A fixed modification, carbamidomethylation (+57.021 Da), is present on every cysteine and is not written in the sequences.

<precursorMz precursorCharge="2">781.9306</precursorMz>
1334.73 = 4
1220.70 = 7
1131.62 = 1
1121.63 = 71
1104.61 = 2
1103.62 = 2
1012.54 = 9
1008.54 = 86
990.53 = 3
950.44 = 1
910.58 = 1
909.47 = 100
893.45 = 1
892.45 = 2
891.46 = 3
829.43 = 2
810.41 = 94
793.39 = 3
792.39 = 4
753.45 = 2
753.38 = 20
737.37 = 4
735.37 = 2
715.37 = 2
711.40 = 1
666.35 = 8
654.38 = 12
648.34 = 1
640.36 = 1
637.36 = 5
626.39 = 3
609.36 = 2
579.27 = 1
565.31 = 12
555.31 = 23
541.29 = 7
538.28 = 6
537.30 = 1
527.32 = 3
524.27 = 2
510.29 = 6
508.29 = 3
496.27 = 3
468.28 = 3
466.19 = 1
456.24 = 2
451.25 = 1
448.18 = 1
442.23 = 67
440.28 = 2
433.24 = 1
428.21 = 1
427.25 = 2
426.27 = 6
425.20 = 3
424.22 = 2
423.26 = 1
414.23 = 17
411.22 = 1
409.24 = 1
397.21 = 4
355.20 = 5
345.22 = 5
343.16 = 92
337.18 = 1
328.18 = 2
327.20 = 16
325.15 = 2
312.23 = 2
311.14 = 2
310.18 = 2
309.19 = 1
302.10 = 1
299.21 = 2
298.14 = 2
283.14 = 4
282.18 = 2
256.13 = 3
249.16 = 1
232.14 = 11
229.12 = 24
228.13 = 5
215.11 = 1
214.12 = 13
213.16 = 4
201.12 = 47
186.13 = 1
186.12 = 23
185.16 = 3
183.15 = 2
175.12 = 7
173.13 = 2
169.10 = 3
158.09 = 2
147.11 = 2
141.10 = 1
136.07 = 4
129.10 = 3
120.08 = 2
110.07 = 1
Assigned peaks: 136.07 Y immonium; 158.09 y1-NH3+; 175.12 y1+; 185.16 int VL-CO; 186.12 int NV-CO; 201.12 a2+; 213.16 int VL; 214.12 int NV; 215.11 y2-NH3+; 228.13 int IN; 229.12 b2+; 232.14 y2+; 312.23 int VLV; 325.15 b3-H2O+; 327.20 int INV; 343.16 b3+; 345.22 y3+; 414.23 a4+; 424.22 b4-H2O+; 425.20 b4-NH3+; 426.27 int NVLV; 440.28 int INVL; 442.23 b4+; 508.29 y4+; 527.32 a5+; 537.30 b5-H2O+; 538.28 b5-NH3+; 555.31 b5+; 565.31 y5+; 626.39 a6+; 637.36 b6-NH3+; 648.34 y6-H2O+; 654.38 b6+; 666.35 y6+; 735.37 y7-H2O+; 753.38 y7+; 753.45 b7+; 792.39 y8-H2O+; 793.39 y8-NH3+; 810.41 y8+; 891.46 y9-H2O+; 892.45 y9-NH3+; 909.47 y9+; 990.53 y10-H2O+; 1008.54 y10+; 1103.62 y11-H2O+; 1104.61 y11-NH3+; 1121.63 y11+; 1220.70 y12+; 1334.73 y13+
Possible identities:
- DINVLVVGSTGYIGR	0.99
Modifications: none | Chemical formula: C69H115N19O22 | Share of listed intensity explained: 88% | Bonds covered: 13 of 14 | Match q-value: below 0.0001 | Residues whose order the peaks leave open: D1-I2

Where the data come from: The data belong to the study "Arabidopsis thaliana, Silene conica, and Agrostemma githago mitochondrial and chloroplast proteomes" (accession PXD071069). The enzyme used for digestion was trypsin. The spectra come from Q Exactive HF, and fragmentation was by HCD.